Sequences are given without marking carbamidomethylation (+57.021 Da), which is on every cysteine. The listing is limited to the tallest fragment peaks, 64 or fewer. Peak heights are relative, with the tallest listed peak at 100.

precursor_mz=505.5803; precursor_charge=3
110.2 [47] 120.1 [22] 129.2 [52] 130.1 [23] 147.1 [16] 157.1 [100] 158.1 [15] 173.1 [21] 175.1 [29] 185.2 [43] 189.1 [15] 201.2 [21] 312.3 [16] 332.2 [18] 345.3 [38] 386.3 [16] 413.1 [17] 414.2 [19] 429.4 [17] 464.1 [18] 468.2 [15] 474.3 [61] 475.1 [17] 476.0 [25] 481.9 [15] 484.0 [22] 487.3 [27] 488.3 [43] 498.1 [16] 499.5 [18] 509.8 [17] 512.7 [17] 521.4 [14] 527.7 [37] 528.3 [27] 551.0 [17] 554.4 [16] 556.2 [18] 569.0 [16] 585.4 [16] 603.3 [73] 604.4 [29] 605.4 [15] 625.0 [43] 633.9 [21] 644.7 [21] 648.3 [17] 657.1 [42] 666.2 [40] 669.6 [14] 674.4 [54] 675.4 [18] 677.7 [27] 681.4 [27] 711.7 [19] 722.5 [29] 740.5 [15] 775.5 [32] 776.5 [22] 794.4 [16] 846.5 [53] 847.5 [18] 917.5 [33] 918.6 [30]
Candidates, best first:
* ALEM(ox)HAATAEEGLR (prob. 99%)
Intensity explained: 45%
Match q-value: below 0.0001
Source protein: Serine-rich adhesin platelets domain-containing (TGME49_310970, S8EYB9)
Location: 2089-2102
Residues the ladder does not order: E3-M4, G12-L13
Assigned peaks:
- y(1), 175.1
- y(3), 345.3
- y(4), 474.3
- y(5), 603.3
- y(6), 674.4
- y(7), 775.5
- y(8), 846.5
- y(9), 917.5
- y(10)^2+, 527.7
- y(12)^2+, 666.2
- y(13)^2+, 722.5
- b(2), 185.2
- b(7), 740.5
- b(10)^2+, 521.4
- a(2) or y(1)-H2O, 157.1
- imm H, 110.2
- y(4) M+1, 475.1
- y(5) M+1, 604.4
- y(6) M+1, 675.4
- y(8) M+1, 847.5

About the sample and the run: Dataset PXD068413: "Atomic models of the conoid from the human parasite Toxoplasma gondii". The analysed material came from Toxoplasma gondii. enzyme=trypsin. The peptides were measured on Orbitrap Eclipse. Fragment tolerance: 0.5 m/z.